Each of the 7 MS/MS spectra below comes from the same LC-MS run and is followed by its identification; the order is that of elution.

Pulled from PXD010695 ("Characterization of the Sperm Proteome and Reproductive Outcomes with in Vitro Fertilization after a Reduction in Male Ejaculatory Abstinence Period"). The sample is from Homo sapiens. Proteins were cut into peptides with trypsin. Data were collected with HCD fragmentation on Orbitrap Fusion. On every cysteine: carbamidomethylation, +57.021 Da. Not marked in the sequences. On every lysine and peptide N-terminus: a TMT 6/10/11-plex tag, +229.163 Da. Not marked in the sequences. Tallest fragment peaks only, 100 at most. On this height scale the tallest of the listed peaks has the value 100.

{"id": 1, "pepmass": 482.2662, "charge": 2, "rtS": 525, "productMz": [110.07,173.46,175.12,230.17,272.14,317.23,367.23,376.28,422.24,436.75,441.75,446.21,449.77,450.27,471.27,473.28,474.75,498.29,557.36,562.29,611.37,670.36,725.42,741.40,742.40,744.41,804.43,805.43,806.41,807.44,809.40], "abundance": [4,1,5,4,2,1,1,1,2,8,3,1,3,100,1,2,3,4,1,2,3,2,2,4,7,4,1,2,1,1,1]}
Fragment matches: 175.12 y1 +R, 473.28 y4 +AIN, 562.29 b4, 272.14 y2-NH3, 498.29 b4-CH4SO, 611.37 b5-CH4SO, 725.42 b6-CH4SO, 450.27 precursor-CH4SO 2+, 230.17 intact tag
Rank 1: GGM[Oxidation]AINR (90%)
Modifications: oxidation on M3 | Share of listed intensity explained: 69% | Observed mass: 962.518 Da

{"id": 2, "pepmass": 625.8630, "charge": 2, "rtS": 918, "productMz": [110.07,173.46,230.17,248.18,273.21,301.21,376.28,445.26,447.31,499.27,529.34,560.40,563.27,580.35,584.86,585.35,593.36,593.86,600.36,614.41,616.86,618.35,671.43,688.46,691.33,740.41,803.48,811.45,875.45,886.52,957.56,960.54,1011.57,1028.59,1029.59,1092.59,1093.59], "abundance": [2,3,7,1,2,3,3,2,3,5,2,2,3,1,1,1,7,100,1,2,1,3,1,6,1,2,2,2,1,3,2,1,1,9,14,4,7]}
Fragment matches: 376.28 y1 +K, 447.31 y2 +A, 560.40 y3 +L, 688.46 y4 +Q, 803.48 y5 +D, 301.21 b1 +A, 563.27 b3 +M[Oxidation]D, 691.33 b4 +Q, 875.45 b6 +LA, 671.43 y4-NH3, 886.52 y6-CH4SO, 499.27 b3-CH4SO, 740.41 b5-CH4SO, 811.45 b6-CH4SO, 273.21 a1, 593.86 precursor-CH4SO 2+, 616.86 precursor-H2O 2+, 230.17 intact tag
Rank 1: AM[Oxidation]DQLAK (90%)
Modifications: oxidation on M2 | Share of listed intensity explained: 69% | Observed mass: 1249.711 Da

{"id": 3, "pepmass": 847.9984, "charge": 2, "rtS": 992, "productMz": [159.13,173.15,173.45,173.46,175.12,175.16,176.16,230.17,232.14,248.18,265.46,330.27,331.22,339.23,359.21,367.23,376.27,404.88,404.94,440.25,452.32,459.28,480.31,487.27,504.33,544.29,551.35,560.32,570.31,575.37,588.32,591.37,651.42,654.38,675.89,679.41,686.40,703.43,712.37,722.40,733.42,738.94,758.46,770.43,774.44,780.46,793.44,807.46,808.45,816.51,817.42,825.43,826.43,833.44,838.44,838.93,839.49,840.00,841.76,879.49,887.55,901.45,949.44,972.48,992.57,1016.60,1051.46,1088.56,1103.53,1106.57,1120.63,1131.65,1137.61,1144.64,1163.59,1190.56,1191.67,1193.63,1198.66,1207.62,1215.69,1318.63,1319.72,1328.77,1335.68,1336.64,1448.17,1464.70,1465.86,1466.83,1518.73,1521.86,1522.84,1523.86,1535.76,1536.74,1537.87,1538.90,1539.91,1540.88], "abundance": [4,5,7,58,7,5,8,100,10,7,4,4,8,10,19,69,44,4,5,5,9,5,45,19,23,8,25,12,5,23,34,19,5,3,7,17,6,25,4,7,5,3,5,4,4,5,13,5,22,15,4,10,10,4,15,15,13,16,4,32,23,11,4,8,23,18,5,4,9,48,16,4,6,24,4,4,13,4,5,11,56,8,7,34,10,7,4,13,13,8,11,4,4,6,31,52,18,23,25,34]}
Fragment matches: 376.27 y1 +K, 504.33 y2 +Q, 575.37 y3 +A, 703.43 y4 +Q, 816.51 y5 +I, 887.55 y6 +A, 1016.60 y7 +E, 1144.64 y8 +Q, 1215.69 y9 +A, 1328.77 y10 +I, 367.23 b1 +H, 480.31 b2 +I, 551.35 b3 +A, 679.41 b4 +Q, 808.45 b5 +E, 879.49 b6 +A, 440.25 b6 2+, 992.57 b7 +I, 1120.63 b8 +Q, 1191.67 b9 +A, 1319.72 b10 +Q, 686.40 y4-NH3, 1198.66 y9-NH3, 339.23 a1, 452.32 a2, 651.42 a4, 780.46 a5, 839.49 precursor-NH3 2+, 230.17 intact tag, 840.00 precursor-NH3 2+ iso1
Rank 1: HIAQEAIQAQK (99%)
Modifications: only the fixed ones | Share of listed intensity explained: 48% | Observed mass: 1693.982 Da
Further peaks fit a co-eluting peptide: EQTPSEAMSQK, 2+, precursor 847.45. Ions: 487.27 b2, 588.32 b3, 591.37 y3, 722.40 y4, 793.44 y5, 901.45 b6, 972.48 b7, 1103.53 b8, 1106.57 y8, 1190.56 b9, 1207.62 y9, 1335.68 y10

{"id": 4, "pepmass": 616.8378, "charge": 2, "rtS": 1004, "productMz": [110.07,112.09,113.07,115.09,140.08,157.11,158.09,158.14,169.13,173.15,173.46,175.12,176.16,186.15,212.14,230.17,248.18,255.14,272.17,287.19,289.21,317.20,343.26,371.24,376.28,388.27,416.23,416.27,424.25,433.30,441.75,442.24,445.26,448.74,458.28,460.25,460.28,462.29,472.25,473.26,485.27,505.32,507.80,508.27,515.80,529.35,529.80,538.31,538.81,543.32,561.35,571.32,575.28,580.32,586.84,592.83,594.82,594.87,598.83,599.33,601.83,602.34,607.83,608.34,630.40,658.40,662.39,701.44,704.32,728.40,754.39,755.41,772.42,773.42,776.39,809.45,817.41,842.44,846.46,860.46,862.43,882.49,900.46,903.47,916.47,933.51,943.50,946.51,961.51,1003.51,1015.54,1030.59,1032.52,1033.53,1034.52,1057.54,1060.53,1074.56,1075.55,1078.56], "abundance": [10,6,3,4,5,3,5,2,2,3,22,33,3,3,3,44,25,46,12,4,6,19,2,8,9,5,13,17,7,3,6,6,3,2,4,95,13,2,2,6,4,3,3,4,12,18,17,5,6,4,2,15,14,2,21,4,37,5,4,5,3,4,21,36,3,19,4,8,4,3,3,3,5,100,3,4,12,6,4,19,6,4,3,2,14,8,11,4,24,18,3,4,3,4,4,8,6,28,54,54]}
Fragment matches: 175.12 y1 +R, 272.17 y2 +P, 460.25 y4 +ST, 575.28 y5 +D, 704.32 y6 +E, 817.41 y7 +L, 916.47 y8 +V, 317.20 b1 +S, 416.27 b2 +V, 529.35 b3 +L, 658.40 b4 +E, 773.42 b5 +D, 860.46 b6 +S, 961.51 b7 +T, 157.11 y1-H2O, 158.09 y1-NH3, 255.14 y2-NH3, 442.24 y4-H2O, 755.41 b5-H2O, 842.44 b6-H2O, 943.50 b7-H2O, 289.21 a1, 388.27 a2, 630.40 a4, 933.51 a7, 607.83 precursor-H2O 2+, 112.09 imm R-NH3, 230.17 intact tag
Rank 1: SVLEDSTPR (99%)
Modifications: only the fixed ones | Share of listed intensity explained: 49% | Observed mass: 1231.661 Da

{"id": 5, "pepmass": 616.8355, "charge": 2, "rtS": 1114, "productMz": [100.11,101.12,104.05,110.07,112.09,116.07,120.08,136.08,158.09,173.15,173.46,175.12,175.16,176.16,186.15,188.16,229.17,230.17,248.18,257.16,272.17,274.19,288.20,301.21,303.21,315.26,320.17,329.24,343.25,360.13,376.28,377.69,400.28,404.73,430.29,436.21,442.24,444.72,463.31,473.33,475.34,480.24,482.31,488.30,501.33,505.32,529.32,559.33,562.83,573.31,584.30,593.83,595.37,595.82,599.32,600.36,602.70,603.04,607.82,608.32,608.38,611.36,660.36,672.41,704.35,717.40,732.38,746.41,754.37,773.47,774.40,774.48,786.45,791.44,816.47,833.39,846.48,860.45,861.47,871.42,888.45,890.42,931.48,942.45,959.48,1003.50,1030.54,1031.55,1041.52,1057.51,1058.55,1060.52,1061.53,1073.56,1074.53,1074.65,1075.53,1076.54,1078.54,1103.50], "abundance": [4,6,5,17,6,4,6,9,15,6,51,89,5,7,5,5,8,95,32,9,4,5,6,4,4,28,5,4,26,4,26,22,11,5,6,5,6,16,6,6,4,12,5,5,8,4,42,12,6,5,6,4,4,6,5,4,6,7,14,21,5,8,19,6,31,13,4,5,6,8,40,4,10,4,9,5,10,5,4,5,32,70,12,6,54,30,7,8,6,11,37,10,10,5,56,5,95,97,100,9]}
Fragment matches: 175.12 y1 +R, 274.19 y2 +V, 573.31 y5 +NNA, 704.35 y6 +M, 833.39 y7 +E, 890.42 y8 +G, 343.25 b1 +L, 400.28 b2 +G, 529.32 b3 +E, 660.36 b4 +M, 774.40 b5 +N, 888.45 b6 +N, 959.48 b7 +A, 1058.55 b8 +V, 158.09 y1-NH3, 257.16 y2-NH3, 442.24 y4-NH3, 871.42 b6-NH3, 942.45 b7-NH3, 1041.52 b8-NH3, 315.26 a1, 501.33 a3, 860.45 a6, 931.48 a7, 607.82 precursor-H2O 2+, 608.32 precursor-NH3 2+, 360.13 MNN internal, 104.05 imm M, 112.09 imm R-NH3, 230.17 intact tag
Rank 1: LGEMNNAVR (99%)
Modifications: only the fixed ones | Share of listed intensity explained: 44% | Observed mass: 1231.656 Da

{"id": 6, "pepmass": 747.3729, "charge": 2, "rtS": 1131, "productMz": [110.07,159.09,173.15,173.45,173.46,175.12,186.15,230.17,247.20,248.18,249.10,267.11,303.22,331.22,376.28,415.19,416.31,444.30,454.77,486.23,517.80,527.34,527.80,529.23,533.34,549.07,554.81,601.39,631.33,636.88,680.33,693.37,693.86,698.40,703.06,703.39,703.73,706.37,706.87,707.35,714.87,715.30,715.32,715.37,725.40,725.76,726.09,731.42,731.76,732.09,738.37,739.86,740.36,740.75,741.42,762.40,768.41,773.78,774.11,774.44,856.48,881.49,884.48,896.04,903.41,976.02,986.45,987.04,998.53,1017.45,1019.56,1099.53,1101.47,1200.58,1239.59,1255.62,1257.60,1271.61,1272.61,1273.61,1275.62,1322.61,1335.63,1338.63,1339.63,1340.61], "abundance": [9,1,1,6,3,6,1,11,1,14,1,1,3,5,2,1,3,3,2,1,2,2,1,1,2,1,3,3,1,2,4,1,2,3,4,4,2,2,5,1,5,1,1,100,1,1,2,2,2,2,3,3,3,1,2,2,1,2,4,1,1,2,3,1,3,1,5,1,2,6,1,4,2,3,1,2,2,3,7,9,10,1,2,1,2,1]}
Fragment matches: 175.12 y1 +R, 903.41 y7, 331.22 b1 +T, 444.30 b2 +L, 762.40 b5 +M[Oxidation]GN, 415.19 y3-NH3, 529.23 y4-NH3, 715.32 y5-NH3, 986.45 y8-CH4SO, 1099.53 y9-CH4SO, 527.34 b3-CH4SO, 698.40 b5-CH4SO, 884.48 b6-CH4SO, 998.53 b7-CH4SO, 303.22 a1, 416.31 a2, 715.37 precursor-CH4SO 2+, 738.37 precursor-H2O 2+, 159.09 imm W, 230.17 intact tag
Rank 1: TLM[Oxidation]GNWNQER (90%)
Modifications: oxidation on M3 | Share of listed intensity explained: 48% | Observed mass: 1492.731 Da

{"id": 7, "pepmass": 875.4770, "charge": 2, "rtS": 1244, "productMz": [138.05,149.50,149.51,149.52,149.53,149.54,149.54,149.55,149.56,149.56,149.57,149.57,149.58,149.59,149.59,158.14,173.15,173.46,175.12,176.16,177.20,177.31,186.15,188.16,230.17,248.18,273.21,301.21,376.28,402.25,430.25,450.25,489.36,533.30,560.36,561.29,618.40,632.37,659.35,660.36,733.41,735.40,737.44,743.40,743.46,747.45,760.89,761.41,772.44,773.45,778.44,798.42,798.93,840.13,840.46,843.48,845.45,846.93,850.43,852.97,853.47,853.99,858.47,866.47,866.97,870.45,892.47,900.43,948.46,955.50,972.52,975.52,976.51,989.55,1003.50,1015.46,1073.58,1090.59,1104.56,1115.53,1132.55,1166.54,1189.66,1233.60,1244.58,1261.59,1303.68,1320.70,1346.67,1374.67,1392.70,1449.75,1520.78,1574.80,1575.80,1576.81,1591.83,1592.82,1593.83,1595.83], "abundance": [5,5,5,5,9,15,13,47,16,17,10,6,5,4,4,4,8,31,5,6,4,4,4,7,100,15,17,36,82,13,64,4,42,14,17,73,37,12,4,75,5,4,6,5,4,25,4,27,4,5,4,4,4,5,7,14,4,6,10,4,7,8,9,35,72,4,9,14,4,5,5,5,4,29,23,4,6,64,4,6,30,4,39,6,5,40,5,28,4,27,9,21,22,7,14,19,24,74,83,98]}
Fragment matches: 376.28 y1 +K, 489.36 y2 +L, 618.40 y3 +E, 747.45 y4 +E, 989.55 y6 +NQ, 1090.59 y7 +T, 1189.66 y8 +V, 1320.70 y9 +M, 1449.75 y10 +E, 301.21 b1 +A, 430.25 b2 +E, 561.29 b3 +M, 660.36 b4 +V, 761.41 b5 +T, 1003.50 b7 +NQ, 1132.55 b8 +E, 1261.59 b9 +E, 1374.67 b10 +L, 858.47 y5-NH3, 972.52 y6-NH3, 1073.58 y7-NH3, 1303.68 y9-NH3, 743.40 b5-H2O, 1115.53 b8-NH3, 273.21 a1, 402.25 a2, 533.30 a3, 632.37 a4, 733.41 a5, 975.52 a7, 1104.56 a8, 1233.60 a9, 866.47 precursor-H2O 2+, 866.97 precursor-NH3 2+, 230.17 intact tag
Rank 1: AEMVTNQEELK (99%)
Modifications: only the fixed ones | Share of listed intensity explained: 58% | Observed mass: 1748.939 Da